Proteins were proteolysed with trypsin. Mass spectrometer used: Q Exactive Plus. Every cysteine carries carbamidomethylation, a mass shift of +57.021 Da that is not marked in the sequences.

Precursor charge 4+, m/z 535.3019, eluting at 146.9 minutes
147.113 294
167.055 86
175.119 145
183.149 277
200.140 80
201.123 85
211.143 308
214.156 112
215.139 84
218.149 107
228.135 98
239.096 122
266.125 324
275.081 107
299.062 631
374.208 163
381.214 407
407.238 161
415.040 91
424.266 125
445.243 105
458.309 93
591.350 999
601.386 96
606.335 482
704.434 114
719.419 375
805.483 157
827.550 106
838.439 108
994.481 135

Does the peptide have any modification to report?
No modification to report.

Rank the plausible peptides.
1) GLVHQAICNLNITLPIYAK (prob. 99%)

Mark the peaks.
147.11 -> y1, 183.15 -> internal-LP-CO, 200.14 -> y2-H2O, 201.12 -> y2-NH3, 211.14 -> internal-LP, 215.14 -> internal-IT, 218.15 -> y2, 228.14 -> internal-NL, 266.13 -> internal-HQ, 275.08 -> internal-CN, 374.21 -> internal-PIY, 381.21 -> y3, 407.24 -> b4, 445.24 -> internal-PIYA, 591.35 -> y5, 606.34 -> b6, 704.43 -> y6, 719.42 -> b7, 805.48 -> y7